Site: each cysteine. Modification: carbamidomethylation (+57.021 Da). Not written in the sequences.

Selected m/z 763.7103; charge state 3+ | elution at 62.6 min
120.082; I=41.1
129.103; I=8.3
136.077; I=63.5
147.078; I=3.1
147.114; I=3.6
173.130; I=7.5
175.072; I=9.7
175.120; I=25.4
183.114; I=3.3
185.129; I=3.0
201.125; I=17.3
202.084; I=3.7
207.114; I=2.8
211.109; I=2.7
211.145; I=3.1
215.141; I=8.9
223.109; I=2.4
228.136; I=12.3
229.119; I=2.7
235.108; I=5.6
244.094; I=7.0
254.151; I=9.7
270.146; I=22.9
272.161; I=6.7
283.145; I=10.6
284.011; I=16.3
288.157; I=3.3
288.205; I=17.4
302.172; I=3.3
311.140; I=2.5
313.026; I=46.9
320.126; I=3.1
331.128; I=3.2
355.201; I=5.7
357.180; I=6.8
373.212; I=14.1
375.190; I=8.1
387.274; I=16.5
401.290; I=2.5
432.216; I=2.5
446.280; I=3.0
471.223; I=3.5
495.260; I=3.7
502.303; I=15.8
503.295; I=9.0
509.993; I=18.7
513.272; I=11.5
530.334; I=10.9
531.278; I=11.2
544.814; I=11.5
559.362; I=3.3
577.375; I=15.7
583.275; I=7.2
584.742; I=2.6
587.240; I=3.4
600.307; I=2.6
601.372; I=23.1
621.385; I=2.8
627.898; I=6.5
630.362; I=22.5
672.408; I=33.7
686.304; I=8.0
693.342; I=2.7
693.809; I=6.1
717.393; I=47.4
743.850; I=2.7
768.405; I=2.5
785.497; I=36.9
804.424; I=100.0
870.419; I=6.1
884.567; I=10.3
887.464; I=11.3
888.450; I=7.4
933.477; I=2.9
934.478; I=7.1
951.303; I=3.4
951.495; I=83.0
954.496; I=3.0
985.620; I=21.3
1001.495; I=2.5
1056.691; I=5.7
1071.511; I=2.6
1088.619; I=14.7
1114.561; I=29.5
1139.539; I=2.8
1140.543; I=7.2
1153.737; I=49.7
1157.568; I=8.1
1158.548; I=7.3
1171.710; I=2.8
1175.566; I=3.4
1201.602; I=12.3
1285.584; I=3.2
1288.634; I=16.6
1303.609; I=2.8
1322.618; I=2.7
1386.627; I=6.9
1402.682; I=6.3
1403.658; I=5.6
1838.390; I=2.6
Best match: SSLSGVENLNSSYFSSQDVLR
Confidence: 99%
Modified residues: none
Chemical formula: C97H153N27O37
Calculated monoisotopic mass: 2288.0921 Da
Mass error: +7.4 ppm
Intensity explained: 58%
Bond coverage: 17 of 20
Organism: Homo sapiens
Measured neutral mass: 2288.109 Da
Order taken from the database: E7-L9
Matched peaks:
* 175.120 = y1
* 288.205 = y2
* 387.274 = y3
* 502.303 = y4
* 630.362 = y5
* 717.393 = y6
* 804.424 = y7
* 951.495 = y8
* 1114.561 = y9
* 1201.602 = y10
* 1288.634 = y11
* 1402.682 = y12
* 175.072 = b2
* 288.157 = b3
* 375.190 = b4
* 432.216 = b5
* 531.278 = b6
* 887.464 = b9
* 1001.495 = b10
* 1175.566 = b12
* 933.477 = y8-H2O
* 934.478 = y8-NH3
* 270.146 = b3-H2O
* 357.180 = b4-H2O
* 513.272 = b6-H2O
* 870.419 = b9-NH3
* 1071.511 = b11-NH3
* 1158.548 = b12-NH3
* 147.078 = a2
* 173.130 = int(SL-CO)
* 183.114 = int(SL-H2O)
* 201.125 = int(SL)
* 202.084 = int(NS)
* 207.114 = int(FS-CO)
* 211.109 = int(VE-H2O)
* 228.136 = int(NL)
* 229.119 = int(VE)
* 235.108 = int(FS)
* 244.094 = int(EN)
* 283.145 = int(YF-CO)
* 311.140 = int(YF)
* 331.128 = int(SQD)
* 471.223 = int(ENLN)
* 120.082 = immonium F
* 136.077 = immonium Y

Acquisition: Sample organism: Homo sapiens. Digestion protease: trypsin. MS2 fragmentation method: HCD.